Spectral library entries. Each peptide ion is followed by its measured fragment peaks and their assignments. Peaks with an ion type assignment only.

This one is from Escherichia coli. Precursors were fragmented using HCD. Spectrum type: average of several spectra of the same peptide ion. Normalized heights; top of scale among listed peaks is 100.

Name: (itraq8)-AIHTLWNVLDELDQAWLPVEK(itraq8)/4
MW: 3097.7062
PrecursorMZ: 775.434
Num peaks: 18
101.072 10 imm Q
102.056 19 imm E
110.073 12 imm H
159.093 100 imm W
305.213 14 cleaved tag
358.162 12 int. LDE
376.250 13 b1
388.746 14 y4++
451.320 63 y1
489.335 10 b2
570.831 31 b7++
580.366 18 y2
620.363 40 b8++
676.907 8 b9++
734.426 25 b10++
798.940 20 b11++
840.525 4 b5
889.567 8 y5
Certainty: 99%

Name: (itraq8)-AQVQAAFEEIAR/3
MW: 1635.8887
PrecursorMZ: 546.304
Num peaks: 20
101.072 59 imm Q
102.056 19 imm E
158.093 12 y1-NH3
175.120 48 y1
229.131 9 y2-NH3
246.157 12 y2
305.211 21 cleaved tag
359.242 12 y3
376.249 67 b1
406.162 10 int. FEE
476.314 14 a2
488.284 15 y4
504.309 100 b2
603.380 27 b3
617.329 24 y5
731.433 11 b4
764.397 29 y6
835.431 21 y7
906.473 27 y8
1034.523 10 y9
Certainty: 99%

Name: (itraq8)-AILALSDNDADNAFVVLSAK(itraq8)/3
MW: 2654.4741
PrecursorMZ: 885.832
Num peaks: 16
301.117 18 int. NDA
305.212 38 cleaved tag
376.249 68 b1
432.139 11 int. SDND
451.318 100 y1
522.357 47 y2
609.393 70 y3
673.458 72 b4
722.475 50 y4
786.539 70 b5
821.544 48 y5
873.571 15 b6
920.616 26 y6
988.598 13 b7
1067.679 15 y7
1217.668 15 b9
Certainty: 99%

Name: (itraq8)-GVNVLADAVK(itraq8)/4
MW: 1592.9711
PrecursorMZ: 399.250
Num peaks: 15
258.109 14 int. ADA
275.696 4 y2++
300.157 18 int. LAD
305.210 12 cleaved tag
362.232 69 b1
433.308 11 a2
451.317 96 y1
461.301 34 b2
547.352 7 a3
550.387 13 y2
575.344 100 b3
646.418 9 a4
674.414 44 b4
736.448 4 y4
787.494 4 b5
Certainty: 99%

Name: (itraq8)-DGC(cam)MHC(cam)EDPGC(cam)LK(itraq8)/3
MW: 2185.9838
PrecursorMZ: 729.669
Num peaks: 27
104.054 9 imm M
110.072 100 imm H
133.044 16 imm C(cam)
155.082 5 int. PG
298.098 5 int. HC(cam)
305.212 12 cleaved tag
315.114 14 int. PGC(cam)
405.109 8 int. C(cam)ED
420.238 24 b1
439.757 6 y5++
451.318 30 y1
453.201 17 b5++
477.259 6 b2
533.216 8 b6++
542.170 8 int. HC(cam)ED
564.402 9 y2
597.739 6 b7++
609.298 9 a3
637.293 27 b3
655.253 26 b8++
724.435 5 y3
740.337 12 a4
768.334 28 b4
781.457 7 y4
877.386 6 a5
878.514 28 y5
905.392 8 b5
Certainty: 99%

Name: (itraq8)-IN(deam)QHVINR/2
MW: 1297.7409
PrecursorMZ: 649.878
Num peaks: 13
101.071 16 imm Q
110.072 56 imm H
158.092 8 y1-NH3
175.119 63 y1
305.211 70 cleaved tag
399.724 9 b4++
418.293 60 b1
501.315 10 y4
533.321 51 b2
638.370 17 y5
641.372 8 precursor-NH3++
766.432 100 y6
881.456 57 y7
Certainty: 99%